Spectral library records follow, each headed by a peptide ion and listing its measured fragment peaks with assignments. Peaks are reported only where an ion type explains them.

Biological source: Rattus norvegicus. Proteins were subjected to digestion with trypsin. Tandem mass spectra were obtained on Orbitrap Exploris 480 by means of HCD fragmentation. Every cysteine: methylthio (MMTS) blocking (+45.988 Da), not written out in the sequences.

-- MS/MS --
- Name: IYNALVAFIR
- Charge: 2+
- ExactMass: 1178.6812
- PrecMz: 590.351
(120.081) 33 [immonium F]
(136.076) 59 [immonium Y]
(175.119) 15 [y1]
(186.087) 7 [internal NA]
(249.160) 60 [a2]
(277.155) 23 [b2]
(278.115) 9 [internal YN]
(299.172) 7 [internal NAL]
(349.150) 11 [internal YNA]
(391.197) 16 [b3]
(435.272) 5 [y3]
(462.235) 10 [b4]
(506.308) 28 [y4]
(605.378) 50 [y5]
(718.460) 44 [y6]
(789.499) 36 [y7]
(886.517) 6 [y8-17]
(903.541) 100 [y8]
(1049.571) 7 [y9-17]
(1066.604) 24 [y9]
ID confidence: 0.99

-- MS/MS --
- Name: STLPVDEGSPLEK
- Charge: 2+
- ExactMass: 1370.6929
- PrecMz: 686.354
(129.103) 6 [y1-18]
(147.113) 10 [y1]
(161.093) 5 [a2]
(169.133) 29 [internal PV-28]
(171.076) 14 [b2-18]
(187.072) 5 [internal EG]
(189.087) 18 [b2]
(197.128) 21 [internal PV]
(284.160) 34 [b3-18]
(312.155) 7 [internal PVD]
(486.292) 16 [y4]
(535.772) 100 [y10^2]
(592.313) 14 [y11^2]
(630.347) 14 [y6]
(759.382) 12 [y7]
(874.415) 46 [y8]
(973.486) 16 [y9]
(1070.537) 95 [y10]
ID confidence: 0.99

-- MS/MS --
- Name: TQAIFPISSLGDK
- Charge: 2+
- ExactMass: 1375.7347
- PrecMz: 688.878
(120.081) 100 [immonium F]
(129.102) 36 [y1-18]
(147.113) 40 [y1]
(230.114) 84 [b2]
(262.139) 34 [y2]
(301.151) 63 [b3]
(816.446) 80 [y8]
(963.515) 87 [y9]
(1076.602) 32 [y10]
(1147.634) 63 [y11]
ID confidence: 0.99

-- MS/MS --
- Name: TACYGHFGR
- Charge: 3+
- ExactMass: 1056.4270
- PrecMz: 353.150
(110.071) 24 [immonium H]
(136.076) 43 [immonium Y]
(145.097) 100 [a2]
(167.093) 7 [internal GH-28]
(173.092) 26 [b2]
(175.118) 10 [y1]
(193.046) 19 [internal AC-28]
(195.088) 12 [internal GH]
(221.042) 6 [internal AC]
(232.140) 15 [y2]
(258.638) 44 [y4^2]
(287.148) 38 [y5^2]
(360.169) 5 [y6-17^2]
(368.680) 32 [y6^2]
(379.209) 46 [y3]
(434.667) 7 [y7-17^2]
(443.178) 29 [y7^2]
(478.697) 13 [y8^2]
(516.267) 17 [y4]
(573.289) 96 [y5]
(736.352) 29 [y6]
(885.352) 5 [y7]
ID confidence: 0.99